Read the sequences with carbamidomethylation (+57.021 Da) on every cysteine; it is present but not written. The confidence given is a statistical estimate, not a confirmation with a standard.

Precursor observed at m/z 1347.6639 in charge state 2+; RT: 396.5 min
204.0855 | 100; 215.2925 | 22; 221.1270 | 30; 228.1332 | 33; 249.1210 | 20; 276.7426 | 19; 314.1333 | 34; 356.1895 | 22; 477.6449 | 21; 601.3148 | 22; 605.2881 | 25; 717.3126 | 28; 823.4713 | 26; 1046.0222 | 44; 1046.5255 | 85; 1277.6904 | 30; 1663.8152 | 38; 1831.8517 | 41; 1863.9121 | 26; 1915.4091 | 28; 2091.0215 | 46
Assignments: 823.4713: y7, 1663.8152: y15, 249.1210: b2 +TF, 605.2881: b5 +ENL, 221.1270: a2, 314.1333: PSE internal
Sequence: TFENLPSEIGAEEPEEVGVEHLLR
Est. probability: 60%
Alternative assignments: none

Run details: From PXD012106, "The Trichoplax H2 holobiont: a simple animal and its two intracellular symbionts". Organism: Trichoplax sp. H2. Protease: trypsin. The peptide ions were fragmented by HCD; the mass spectrometer was Q Exactive.